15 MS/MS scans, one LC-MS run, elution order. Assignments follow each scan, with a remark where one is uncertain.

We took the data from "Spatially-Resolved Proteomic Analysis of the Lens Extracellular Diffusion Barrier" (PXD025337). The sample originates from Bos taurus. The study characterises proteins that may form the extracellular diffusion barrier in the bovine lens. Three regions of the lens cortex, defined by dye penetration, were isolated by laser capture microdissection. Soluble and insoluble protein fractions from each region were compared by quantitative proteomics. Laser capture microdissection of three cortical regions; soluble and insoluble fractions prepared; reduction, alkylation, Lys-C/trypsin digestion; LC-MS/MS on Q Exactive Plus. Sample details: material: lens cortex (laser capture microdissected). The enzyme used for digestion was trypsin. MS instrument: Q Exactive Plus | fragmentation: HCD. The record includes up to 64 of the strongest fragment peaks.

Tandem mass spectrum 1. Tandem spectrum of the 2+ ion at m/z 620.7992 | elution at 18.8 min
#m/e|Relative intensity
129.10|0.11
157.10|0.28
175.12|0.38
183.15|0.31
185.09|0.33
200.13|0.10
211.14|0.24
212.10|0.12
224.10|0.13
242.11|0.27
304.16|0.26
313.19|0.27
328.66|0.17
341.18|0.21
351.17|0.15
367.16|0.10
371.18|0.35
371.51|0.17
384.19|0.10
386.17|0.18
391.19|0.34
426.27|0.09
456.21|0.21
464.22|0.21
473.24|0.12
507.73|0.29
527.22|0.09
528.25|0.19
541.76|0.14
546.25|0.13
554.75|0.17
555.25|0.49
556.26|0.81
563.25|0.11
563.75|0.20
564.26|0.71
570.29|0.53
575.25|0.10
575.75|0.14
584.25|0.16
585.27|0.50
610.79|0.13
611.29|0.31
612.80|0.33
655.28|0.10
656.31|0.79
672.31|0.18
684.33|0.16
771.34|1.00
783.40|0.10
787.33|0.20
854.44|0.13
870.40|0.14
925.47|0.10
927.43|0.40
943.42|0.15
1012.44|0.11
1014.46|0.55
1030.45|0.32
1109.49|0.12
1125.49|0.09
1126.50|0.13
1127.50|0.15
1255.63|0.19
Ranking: unidentified

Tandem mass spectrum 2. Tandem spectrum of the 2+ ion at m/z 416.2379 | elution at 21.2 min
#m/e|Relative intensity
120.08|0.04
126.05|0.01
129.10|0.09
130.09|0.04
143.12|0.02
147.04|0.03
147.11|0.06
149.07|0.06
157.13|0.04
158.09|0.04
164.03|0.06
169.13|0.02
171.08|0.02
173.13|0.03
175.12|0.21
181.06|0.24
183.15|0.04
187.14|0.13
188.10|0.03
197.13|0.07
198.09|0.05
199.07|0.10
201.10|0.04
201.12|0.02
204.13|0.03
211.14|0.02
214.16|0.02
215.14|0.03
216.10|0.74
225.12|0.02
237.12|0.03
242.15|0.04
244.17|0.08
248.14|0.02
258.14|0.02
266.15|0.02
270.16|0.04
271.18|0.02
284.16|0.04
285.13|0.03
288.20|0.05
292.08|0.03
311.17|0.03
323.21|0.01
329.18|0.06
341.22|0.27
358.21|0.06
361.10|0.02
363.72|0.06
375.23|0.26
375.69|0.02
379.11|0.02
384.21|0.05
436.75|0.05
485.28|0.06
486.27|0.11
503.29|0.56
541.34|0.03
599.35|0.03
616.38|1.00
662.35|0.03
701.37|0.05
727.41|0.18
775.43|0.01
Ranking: {"SQIQSIR": "99%"}
Matched peaks: 158.09 is y1-NH3+; 173.13 is internal SI-CO; 175.12 is y1+; 188.10 is a2+; 198.09 is b2-H2O+; 199.07 is b2-NH3+; 201.12 is internal SI; 214.16 is internal QI-CO; 216.10 is b2+; 242.15 is internal QI; 271.18 is y2-NH3+; 288.20 is y2+; 311.17 is b3-H2O+; 329.18 is b3+; 358.21 is y3-NH3+; 363.72 is y6-H2O++; 375.23 is y3+; 485.28 is y4-H2O+; 486.27 is y4-NH3+; 503.29 is y4+; 599.35 is y5-NH3+; 616.38 is y5+; 727.41 is y6-NH3+

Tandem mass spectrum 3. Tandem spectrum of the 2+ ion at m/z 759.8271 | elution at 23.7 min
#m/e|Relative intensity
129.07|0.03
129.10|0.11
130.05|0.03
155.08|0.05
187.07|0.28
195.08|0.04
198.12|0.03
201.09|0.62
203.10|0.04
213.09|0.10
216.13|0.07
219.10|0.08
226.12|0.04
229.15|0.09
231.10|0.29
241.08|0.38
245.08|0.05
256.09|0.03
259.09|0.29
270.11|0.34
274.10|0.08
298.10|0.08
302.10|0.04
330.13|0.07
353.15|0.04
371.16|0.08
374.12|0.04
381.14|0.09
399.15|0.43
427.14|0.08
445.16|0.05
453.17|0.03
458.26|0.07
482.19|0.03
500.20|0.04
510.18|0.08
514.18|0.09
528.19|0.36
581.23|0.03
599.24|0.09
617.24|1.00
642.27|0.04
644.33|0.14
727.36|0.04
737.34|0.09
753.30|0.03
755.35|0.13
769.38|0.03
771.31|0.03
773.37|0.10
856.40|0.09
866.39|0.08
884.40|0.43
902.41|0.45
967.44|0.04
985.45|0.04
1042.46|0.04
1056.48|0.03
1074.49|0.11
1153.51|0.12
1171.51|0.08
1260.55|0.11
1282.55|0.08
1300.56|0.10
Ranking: {"EEGESKLEPGDEEA": "99%"}
Matched peaks: 155.08 is internal PG; 187.07 is internal EG; 198.12 is internal SK-H2O; 201.09 is y2-H2O+; 216.13 is internal SK; 219.10 is y2+; 231.10 is a2+; 241.08 is b2-H2O+; 245.08 is internal DE; 256.09 is internal GES-H2O; 259.09 is b2+; 270.11 is internal PGD; 274.10 is internal GES; 298.10 is b3-H2O+; 302.10 is internal GDE; 330.13 is y3-H2O+; 374.12 is internal DEE; 399.15 is internal EPGD; 427.14 is b4-H2O+; 445.16 is b4+; 458.26 is internal ESKL; 514.18 is b5-H2O+; 528.19 is internal PGDEE; 599.24 is y6-H2O+; 617.24 is y6+; 642.27 is b6-H2O+; 755.35 is b7-H2O+; 773.37 is b7+; 884.40 is b8-H2O+; 902.41 is b8+; 1056.48 is b10+; 1074.49 is y10+; 1153.51 is b11-H2O+; 1171.51 is b11+; 1260.55 is y12+; 1282.55 is b12-H2O+; 1300.56 is b12+

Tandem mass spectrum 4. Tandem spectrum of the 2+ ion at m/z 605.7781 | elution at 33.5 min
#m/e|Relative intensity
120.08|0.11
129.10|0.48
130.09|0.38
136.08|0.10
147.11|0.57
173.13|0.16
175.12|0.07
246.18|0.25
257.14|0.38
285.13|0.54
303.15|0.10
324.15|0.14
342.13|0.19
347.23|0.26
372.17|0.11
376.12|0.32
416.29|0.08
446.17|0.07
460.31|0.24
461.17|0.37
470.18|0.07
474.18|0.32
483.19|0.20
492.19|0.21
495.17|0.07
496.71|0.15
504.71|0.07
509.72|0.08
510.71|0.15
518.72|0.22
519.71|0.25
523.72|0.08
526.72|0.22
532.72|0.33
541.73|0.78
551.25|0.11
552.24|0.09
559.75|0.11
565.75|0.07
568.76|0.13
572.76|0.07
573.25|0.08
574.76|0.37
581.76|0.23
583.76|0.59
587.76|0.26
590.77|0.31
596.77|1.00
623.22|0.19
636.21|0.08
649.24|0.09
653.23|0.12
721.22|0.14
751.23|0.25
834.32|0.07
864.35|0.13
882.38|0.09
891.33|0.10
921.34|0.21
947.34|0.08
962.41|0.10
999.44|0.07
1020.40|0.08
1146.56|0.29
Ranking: {"HFSPEDLTVK with a potassium ion in place of a proton (+37.956 Da) (unlocalised)": "90%"}
Matched peaks: 120.08 is Imm-F; 129.10 is y1-H2O+; 130.09 is y1-NH3+; 147.11 is y1+; 246.18 is y2+; 257.14 is a2+; 285.13 is b2+; 347.23 is y3+; 372.17 is b3+; 376.12 is b6++; 460.31 is y4+; 474.18 is b8-H2O++; 483.19 is b8++; 523.72 is b9-H2O++; 532.72 is b9++; 596.77 is precursor-H2O++; 636.21 is b5+; 751.23 is b6+

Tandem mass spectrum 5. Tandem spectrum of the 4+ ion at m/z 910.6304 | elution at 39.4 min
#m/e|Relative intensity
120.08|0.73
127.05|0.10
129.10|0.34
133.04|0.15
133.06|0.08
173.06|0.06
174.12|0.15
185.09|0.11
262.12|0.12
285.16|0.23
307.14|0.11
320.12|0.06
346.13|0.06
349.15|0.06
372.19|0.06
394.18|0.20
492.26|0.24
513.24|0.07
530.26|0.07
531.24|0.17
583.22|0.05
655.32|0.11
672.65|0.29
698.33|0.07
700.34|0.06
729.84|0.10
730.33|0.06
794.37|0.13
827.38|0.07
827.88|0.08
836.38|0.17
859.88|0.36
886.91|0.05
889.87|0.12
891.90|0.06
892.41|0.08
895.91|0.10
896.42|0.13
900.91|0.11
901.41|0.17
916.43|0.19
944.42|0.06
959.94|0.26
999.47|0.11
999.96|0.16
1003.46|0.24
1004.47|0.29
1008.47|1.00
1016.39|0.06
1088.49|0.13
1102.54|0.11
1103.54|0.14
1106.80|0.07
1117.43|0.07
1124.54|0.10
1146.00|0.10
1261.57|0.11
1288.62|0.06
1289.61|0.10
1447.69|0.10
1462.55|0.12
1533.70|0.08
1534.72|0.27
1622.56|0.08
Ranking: {"GDFNGQMHETTEDC[+57.0215]PSIMEQFHMREVHSC[+57.0215]K picked at isotope +2": "95%"}
Matched peaks: 120.08 is Imm-F; 129.10 is y1-H2O+; 133.04 is Imm-C(cam); 173.06 is b2+; 185.09 is internal PS; 262.12 is internal FN; 307.14 is y2+; 320.12 is b3+; 346.13 is internal TED; 394.18 is y3+; 531.24 is y4+; 672.65 is y16+++; 729.84 is y11++; 859.88 is y13++; 916.43 is y14++; 959.94 is y15++; 999.47 is y16-H2O++; 999.96 is y16-NH3++; 1008.47 is y16++; 1016.39 is b9+; 1088.49 is y17++; 1106.80 is y27+++; 1117.43 is b10+; 1146.00 is y18++; 1462.55 is b13+

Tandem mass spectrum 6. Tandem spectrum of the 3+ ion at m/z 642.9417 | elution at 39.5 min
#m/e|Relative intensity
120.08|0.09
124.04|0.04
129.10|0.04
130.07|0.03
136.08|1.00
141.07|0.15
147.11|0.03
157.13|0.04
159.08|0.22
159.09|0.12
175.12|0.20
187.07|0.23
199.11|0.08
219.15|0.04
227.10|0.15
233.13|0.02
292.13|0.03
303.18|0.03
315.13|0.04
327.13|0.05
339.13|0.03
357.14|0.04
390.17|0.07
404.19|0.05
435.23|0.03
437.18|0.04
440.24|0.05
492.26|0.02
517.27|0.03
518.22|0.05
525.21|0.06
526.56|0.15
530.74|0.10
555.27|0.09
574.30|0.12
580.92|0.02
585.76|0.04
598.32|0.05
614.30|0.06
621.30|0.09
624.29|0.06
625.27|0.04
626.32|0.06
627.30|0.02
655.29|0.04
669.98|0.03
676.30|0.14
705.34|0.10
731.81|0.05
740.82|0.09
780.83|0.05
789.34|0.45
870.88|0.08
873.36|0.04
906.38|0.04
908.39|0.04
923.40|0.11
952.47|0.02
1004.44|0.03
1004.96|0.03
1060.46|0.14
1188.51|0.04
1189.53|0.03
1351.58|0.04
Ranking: {"GEYPEYQHW[+31.9898]MGLNDR": "90%"}
Matched peaks: 136.08 is Imm-Y; 159.08 is a2+; 159.09 is Imm-W; 175.12 is y1+; 187.07 is b2+; 199.11 is internal PE-CO; 227.10 is internal PE; 292.13 is internal YQ; 390.17 is internal EYP; 404.19 is y3+; 517.27 is y4+; 518.22 is internal PEYQ; 526.56 is y12+++; 530.74 is y8++; 574.30 is y5+; 580.92 is y13+++; 585.76 is y9-H2O++; 676.30 is y10++; 705.34 is y6+; 731.81 is y11-H2O++; 740.82 is y11++; 780.83 is y12-NH3++; 789.34 is y12++; 870.88 is y13++; 906.38 is y7-NH3+; 923.40 is y7+; 1060.46 is y8+; 1188.51 is y9+; 1351.58 is y10+

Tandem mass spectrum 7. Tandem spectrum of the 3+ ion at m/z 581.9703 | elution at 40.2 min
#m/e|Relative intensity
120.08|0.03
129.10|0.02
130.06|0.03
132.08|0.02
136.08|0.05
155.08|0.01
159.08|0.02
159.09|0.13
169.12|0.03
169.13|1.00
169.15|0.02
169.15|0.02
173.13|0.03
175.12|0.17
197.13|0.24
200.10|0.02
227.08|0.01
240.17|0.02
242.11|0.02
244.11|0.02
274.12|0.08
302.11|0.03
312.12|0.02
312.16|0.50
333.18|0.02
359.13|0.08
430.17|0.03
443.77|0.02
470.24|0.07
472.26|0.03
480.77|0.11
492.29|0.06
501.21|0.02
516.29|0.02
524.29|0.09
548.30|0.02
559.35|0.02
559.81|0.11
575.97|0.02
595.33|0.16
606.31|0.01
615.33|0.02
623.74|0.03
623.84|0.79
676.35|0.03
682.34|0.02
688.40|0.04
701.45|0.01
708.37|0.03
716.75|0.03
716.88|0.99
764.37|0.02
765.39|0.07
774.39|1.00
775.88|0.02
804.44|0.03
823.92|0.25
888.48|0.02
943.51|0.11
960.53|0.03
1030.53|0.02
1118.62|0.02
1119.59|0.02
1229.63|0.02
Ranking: {"PVDWGAASPAVQSFRR": "99%"}
Matched peaks: 120.08 is Imm-F; 159.09 is Imm-W; 169.13 is a2+; 175.12 is y1+; 197.13 is b2+; 200.10 is internal GAA; 244.11 is internal WG; 274.12 is internal DW-CO; 302.11 is internal DW; 312.16 is b3+; 359.13 is internal DWG; 430.17 is internal DWGA; 472.26 is y8-NH3++; 480.77 is y8++; 524.29 is y9++; 548.30 is y4-NH3+; 559.81 is y10++; 575.97 is precursor-H2O+++; 595.33 is y11++; 615.33 is y12-NH3++; 623.84 is y12++; 676.35 is y5-NH3+; 708.37 is y13-NH3++; 716.88 is y13++; 765.39 is y14-H2O++; 774.39 is y14++; 823.92 is y15++; 943.51 is y8-NH3+; 960.53 is y8+; 1229.63 is y12-NH3+

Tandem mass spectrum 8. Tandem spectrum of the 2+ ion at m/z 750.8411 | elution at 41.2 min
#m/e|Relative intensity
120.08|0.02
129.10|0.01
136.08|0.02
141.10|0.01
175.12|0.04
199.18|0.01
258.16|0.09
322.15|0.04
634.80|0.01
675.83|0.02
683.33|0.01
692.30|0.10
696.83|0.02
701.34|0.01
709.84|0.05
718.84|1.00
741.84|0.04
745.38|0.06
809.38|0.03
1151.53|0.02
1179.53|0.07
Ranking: no confident match

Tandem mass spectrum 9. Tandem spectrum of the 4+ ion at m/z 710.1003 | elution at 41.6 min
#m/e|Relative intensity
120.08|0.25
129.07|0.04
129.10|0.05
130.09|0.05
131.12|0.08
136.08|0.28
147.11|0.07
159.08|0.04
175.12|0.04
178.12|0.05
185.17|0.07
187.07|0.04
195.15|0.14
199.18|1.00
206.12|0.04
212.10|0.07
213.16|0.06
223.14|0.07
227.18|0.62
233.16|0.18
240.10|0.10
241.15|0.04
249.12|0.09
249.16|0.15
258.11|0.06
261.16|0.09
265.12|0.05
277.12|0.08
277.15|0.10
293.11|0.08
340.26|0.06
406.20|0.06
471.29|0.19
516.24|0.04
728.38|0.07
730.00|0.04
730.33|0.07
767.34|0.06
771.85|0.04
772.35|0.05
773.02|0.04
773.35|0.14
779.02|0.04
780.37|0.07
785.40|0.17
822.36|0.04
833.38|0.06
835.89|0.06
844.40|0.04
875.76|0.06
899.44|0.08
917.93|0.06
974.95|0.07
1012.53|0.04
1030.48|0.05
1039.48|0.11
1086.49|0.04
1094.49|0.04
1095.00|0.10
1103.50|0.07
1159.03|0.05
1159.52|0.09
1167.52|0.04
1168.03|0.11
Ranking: unidentified

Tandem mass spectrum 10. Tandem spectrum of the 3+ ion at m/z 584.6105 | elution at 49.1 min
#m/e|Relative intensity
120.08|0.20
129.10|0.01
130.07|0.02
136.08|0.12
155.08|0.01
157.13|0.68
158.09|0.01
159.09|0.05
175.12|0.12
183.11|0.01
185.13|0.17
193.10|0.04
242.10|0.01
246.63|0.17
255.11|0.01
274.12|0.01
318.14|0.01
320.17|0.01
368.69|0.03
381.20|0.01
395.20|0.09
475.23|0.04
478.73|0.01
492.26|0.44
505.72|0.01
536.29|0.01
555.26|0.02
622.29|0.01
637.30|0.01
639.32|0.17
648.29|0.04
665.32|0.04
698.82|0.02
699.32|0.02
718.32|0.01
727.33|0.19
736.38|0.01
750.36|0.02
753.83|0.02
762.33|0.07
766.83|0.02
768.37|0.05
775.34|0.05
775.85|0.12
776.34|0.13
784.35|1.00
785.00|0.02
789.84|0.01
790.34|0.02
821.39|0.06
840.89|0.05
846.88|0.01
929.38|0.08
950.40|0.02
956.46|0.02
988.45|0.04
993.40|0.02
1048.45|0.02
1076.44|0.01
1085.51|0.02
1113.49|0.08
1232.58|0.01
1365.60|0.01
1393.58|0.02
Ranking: unidentified

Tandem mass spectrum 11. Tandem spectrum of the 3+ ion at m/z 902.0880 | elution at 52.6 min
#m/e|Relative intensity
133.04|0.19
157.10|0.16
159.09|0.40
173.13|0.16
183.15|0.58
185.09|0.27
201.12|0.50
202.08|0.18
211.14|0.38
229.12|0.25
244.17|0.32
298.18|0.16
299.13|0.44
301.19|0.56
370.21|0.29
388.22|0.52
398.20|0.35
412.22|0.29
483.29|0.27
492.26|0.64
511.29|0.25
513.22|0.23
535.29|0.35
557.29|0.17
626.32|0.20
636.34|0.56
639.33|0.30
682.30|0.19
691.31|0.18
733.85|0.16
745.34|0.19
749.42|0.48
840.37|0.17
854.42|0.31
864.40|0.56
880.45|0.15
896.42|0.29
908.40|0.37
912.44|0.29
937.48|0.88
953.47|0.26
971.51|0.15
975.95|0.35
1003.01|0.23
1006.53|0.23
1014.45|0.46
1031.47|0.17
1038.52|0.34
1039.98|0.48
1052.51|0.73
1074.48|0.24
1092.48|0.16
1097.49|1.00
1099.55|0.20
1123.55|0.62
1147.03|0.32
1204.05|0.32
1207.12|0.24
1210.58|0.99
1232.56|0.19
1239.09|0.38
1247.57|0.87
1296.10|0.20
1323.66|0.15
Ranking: not identified

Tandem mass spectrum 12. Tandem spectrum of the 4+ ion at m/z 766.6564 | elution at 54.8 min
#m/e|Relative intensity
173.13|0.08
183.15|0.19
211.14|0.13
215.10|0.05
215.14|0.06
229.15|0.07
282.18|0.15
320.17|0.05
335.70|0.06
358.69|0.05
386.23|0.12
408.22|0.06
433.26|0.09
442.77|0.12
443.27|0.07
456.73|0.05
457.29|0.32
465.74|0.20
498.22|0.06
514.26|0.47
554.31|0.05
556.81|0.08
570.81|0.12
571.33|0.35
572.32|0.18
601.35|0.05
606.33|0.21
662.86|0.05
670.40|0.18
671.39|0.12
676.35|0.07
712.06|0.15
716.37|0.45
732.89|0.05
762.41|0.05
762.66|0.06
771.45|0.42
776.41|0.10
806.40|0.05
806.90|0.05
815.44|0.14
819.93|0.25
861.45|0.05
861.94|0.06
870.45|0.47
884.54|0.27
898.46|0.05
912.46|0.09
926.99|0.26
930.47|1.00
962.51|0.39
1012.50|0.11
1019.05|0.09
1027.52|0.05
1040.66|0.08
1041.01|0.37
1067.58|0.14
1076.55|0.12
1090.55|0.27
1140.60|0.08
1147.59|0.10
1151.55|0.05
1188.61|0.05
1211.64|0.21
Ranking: {"YRIPADVDPLAITSSLSSDGVLTVNGPRK + a sodium ion in place of a proton (+21.982 Da) (site open)": "90%"}
Matched peaks: 183.15 is internal IP-CO; 211.14 is internal IP; 215.10 is internal DV; 215.14 is internal IT; 229.15 is y4++; 282.18 is internal IPA; 320.17 is b2+; 335.70 is y6++; 358.69 is b6++; 386.23 is y7++; 408.22 is b7++; 433.26 is b3+; 442.77 is y8++; 456.73 is b8-H2O++; 457.29 is y4+; 465.74 is b8++; 498.22 is internal PADVD; 514.26 is b9++; 554.31 is y5-NH3+; 570.81 is b10++; 571.33 is y5+; 601.35 is b5+; 606.33 is b11++; 662.86 is b12++; 670.40 is y6+; 676.35 is y13++; 712.06 is y21+++; 716.37 is b6+; 732.89 is y14++; 771.45 is y7+; 776.41 is y15++; 815.44 is b7+; 819.93 is y16++; 861.45 is y17-H2O++; 861.94 is y17-NH3++; 870.45 is y17++; 884.54 is y8+; 912.46 is b8-H2O+; 926.99 is y18++; 930.47 is b8+; 962.51 is y19++; 1012.50 is b19++; 1019.05 is y20++; 1027.52 is b9+; 1041.01 is b20++; 1067.58 is y21++; 1090.55 is b21++; 1140.60 is b10+; 1188.61 is b23-H2O++; 1211.64 is b11+

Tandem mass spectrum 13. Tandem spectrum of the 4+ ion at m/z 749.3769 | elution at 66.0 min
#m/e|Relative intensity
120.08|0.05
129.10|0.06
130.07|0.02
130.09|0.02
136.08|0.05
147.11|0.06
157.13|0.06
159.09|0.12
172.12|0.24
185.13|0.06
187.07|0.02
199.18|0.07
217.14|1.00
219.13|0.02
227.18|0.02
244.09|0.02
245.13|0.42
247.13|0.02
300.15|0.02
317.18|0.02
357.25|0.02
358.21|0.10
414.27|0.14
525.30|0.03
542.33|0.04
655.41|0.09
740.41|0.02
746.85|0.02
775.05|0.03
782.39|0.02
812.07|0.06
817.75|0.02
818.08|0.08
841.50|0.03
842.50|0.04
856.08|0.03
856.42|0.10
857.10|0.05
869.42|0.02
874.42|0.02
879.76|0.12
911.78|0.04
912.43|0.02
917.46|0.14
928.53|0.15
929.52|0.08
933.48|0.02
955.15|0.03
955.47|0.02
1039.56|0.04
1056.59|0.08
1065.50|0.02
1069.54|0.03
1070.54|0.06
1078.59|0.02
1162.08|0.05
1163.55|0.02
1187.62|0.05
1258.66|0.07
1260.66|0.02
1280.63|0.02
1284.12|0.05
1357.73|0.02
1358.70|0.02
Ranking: {"MLLADQGQSWKEEVVAMQSWLQGPLK, carrying a sodium ion in place of a proton (+21.982 Da) at an undetermined site": "90%"}
Matched peaks: 129.10 is y1-H2O+; 130.09 is y1-NH3+; 147.11 is y1+; 157.13 is internal LA-CO; 159.09 is Imm-W; 185.13 is internal LA; 187.07 is internal AD; 199.18 is internal LL-CO; 217.14 is a2+; 227.18 is internal LL; 244.09 is internal DQ; 245.13 is b2+; 300.15 is internal LAD; 357.25 is y3+; 358.21 is b3+; 414.27 is y4+; 525.30 is y5-NH3+; 542.33 is y5+; 655.41 is y6+; 775.05 is y20+++; 817.75 is y21+++; 841.50 is y7+; 856.08 is y22+++; 879.76 is y23+++; 917.46 is y24+++; 928.53 is y8+; 955.15 is y25+++; 1039.56 is y9-NH3+; 1056.59 is y9+; 1069.54 is y18++; 1162.08 is y20++; 1187.62 is y10+; 1258.66 is y11+; 1357.73 is y12+

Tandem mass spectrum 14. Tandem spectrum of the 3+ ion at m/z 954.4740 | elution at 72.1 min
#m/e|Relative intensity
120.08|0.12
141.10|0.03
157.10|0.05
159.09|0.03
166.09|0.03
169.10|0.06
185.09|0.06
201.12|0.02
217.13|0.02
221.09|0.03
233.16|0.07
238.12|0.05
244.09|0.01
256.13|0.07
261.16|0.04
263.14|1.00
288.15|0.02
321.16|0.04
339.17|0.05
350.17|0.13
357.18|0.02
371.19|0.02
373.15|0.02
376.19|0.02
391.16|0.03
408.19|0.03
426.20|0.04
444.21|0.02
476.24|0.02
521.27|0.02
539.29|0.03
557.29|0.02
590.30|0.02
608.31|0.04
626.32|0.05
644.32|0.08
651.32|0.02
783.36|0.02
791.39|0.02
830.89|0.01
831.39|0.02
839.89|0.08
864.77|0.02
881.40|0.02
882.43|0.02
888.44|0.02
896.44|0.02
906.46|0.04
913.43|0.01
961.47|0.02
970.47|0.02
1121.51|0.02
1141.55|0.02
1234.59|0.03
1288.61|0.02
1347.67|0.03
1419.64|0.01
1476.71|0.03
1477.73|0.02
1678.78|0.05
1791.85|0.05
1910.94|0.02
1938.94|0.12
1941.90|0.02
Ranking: {"SPFRGSHGGLPSPASSGSQIYGDGSISPR picked at isotope +3": "40%", "DQSPPSGSTTRGLPHAPSSGPAGRGEAQR picked at isotope +3": "15%"}
Matched peaks, assuming the first: 120.08 is Imm-F; 157.10 is a2+; 185.09 is b2+; 357.18 is y7-H2O++; 376.19 is b7-H2O++; 476.24 is y9++; 791.39 is y16++; 830.89 is y17-H2O++; 831.39 is y17-NH3++; 839.89 is y17++; 1141.55 is b24-H2O++; 1678.78 is y17+

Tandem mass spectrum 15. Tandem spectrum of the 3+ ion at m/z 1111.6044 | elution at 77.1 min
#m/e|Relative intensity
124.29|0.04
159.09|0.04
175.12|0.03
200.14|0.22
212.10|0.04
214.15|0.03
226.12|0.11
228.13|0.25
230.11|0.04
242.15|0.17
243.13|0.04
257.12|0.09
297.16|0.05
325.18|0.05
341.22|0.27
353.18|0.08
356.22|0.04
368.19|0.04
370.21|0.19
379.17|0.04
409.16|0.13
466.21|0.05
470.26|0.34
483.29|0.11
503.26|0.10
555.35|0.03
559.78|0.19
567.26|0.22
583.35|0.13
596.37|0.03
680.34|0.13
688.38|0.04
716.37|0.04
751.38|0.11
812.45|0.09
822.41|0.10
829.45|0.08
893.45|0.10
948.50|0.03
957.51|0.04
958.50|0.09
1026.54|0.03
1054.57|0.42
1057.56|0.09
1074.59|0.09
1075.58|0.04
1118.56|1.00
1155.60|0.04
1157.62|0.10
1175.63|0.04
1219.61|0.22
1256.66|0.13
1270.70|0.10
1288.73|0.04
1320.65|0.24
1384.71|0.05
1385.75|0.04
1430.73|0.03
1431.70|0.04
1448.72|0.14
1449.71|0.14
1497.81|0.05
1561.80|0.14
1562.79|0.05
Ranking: {"NLLEIQTYVTILQQIIQTTPQAAAITSGM[+15.9949]R picked at isotope +1": "98%"}
Matched peaks: 175.12 is y1+; 200.14 is a2+; 212.10 is internal QT-H2O; 214.15 is internal IQ-CO; 226.12 is internal PQ; 228.13 is b2+; 230.11 is internal QT; 242.15 is internal IQ; 243.13 is internal LE; 257.12 is internal QQ; 297.16 is internal PQA; 341.22 is b3+; 356.22 is internal LLE; 368.19 is internal PQAA; 370.21 is internal LQQ; 379.17 is y3+; 466.21 is y4+; 470.26 is b4+; 483.29 is internal ILQQ; 503.26 is y5-CH4SO+; 555.35 is a5+; 559.78 is y11++; 567.26 is y5+; 583.35 is b5+; 680.34 is y6+; 751.38 is y7+; 812.45 is b7+; 822.41 is y8+; 829.45 is y9-CH4SO+; 893.45 is y9+; 957.51 is b8-H2O+; 958.50 is b8-H2O+ iso1; 1054.57 is y11-CH4SO+; 1057.56 is b9-NH3+; 1074.59 is b9+; 1118.56 is y11+; 1157.62 is b10-H2O+; 1175.63 is b10+; 1219.61 is y12+; 1256.66 is y13-CH4SO+; 1270.70 is b11-H2O+; 1288.73 is b11+; 1320.65 is y13+; 1430.73 is y14-H2O+; 1431.70 is y14-NH3+; 1448.72 is y14+; 1449.71 is y14+ iso1; 1497.81 is y15-CH4SO+; 1561.80 is y15+